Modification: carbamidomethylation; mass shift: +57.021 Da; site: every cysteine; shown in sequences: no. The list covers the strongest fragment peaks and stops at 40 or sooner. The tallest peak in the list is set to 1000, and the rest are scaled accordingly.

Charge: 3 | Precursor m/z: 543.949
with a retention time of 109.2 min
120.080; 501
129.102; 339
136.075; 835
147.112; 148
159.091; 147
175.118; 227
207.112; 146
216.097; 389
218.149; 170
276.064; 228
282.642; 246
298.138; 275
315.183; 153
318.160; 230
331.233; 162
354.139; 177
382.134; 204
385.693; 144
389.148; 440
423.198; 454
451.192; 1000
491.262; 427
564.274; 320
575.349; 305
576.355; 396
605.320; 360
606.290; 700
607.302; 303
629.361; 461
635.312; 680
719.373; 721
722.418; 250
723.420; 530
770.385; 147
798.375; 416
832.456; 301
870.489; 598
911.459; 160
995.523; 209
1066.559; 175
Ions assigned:
* 147.112 = y1 +K
* 218.149 = y2 +A
* 331.233 = y3 +L
* 491.262 = y4 +C
* 606.290 = y5 +D
* 719.373 = y6 +I
* 832.456 = y7 +L
* 995.523 = y8 +Y
* 1066.559 = y9 +A
* 451.192 = b4
* 564.274 = b5 +I
* 282.642 = b5++
* 635.312 = b6 +A
* 318.160 = b6++
* 798.375 = b7 +Y
* 911.459 = b8 +L
* 129.102 = y1-H2O
* 423.198 = a4
* 770.385 = a7
* 276.064 = DC internal
* 354.139 = TDH internal
* 389.148 = IDC internal
* 136.075 = immonium Y
ID: PTDHIAYLIDCLAK
Confidence: high, 99%
PTMs: only the fixed ones
Molecular formula: C73H116N18O22S
Share of listed intensity explained: 62%
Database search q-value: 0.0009
Source protein: Adk (MEDL_29459, A0A8S3S612)
Organism: Mytilus edulis
Order taken from the database: P1-H4

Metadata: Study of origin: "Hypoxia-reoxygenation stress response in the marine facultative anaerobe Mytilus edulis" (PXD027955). Taxonomy: Mytilus edulis. Sample conditions: material: digestive gland mitochondria; extract: phosphoprotein enrichment; treatment: hypoxia-reoxygenation (10 min anoxia, 15 min reoxygenation). Proteolysis: trypsin. The mass spectrometer was Q Exactive.